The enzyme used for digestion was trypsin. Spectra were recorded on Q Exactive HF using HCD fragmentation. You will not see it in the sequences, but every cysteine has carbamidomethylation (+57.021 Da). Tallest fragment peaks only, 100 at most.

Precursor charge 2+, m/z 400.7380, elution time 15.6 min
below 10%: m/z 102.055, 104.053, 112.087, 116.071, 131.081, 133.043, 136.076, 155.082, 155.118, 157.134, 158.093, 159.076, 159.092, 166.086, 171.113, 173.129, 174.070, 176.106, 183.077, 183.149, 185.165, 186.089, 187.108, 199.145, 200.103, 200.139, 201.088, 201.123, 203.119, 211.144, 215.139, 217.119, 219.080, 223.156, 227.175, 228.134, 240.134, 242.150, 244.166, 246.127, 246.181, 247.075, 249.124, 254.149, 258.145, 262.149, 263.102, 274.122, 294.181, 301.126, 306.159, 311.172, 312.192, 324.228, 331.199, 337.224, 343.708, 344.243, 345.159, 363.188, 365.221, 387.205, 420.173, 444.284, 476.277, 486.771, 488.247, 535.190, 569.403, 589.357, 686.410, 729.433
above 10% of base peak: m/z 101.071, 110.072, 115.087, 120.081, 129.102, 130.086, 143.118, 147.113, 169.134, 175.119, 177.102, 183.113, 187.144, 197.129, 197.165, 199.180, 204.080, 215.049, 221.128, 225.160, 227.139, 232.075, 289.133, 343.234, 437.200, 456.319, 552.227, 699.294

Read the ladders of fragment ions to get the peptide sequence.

At charge 2+, a precursor m/z of 400.7380 gives a neutral mass of 799.461 Da.

y fragments, read from the C-terminus, starting with one water and one proton (19.018):
y1 147.113: +128.095 = K
y2 246.181: +99.068 = V
y3 343.234: +97.053 = P
y4 456.319: +113.085 = L/I
y5 569.403: +113.084 = L/I
y6 729.433: +160.030 = C(+57.02)
From: last y ion; to: whole peptide (MH+); difference: 71.04 = A

The b ladder begins at 1.007 (a proton) and is read from the N-terminus:
b2 232.075: +231.068 = a gap that may be A + C(+57.02) (this step gives no order)
b3 345.159: +113.084 = L/I

Spectrum assigned to ACLLPVK (calc. 799.463 Da). The mass differences alone cannot distinguish L from I.

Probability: 99%
Ion assignments: y1 = 147.113, y2 = 246.181, y3 = 343.234, y4 = 456.319, y5 = 569.403, y6 = 729.433, y6^2+ = 365.221, b2 = 232.075, b3 = 345.159, y1-H2O = 129.102, y1-NH3 = 130.086, a2 = 204.080, imm. C(cam) = 133.043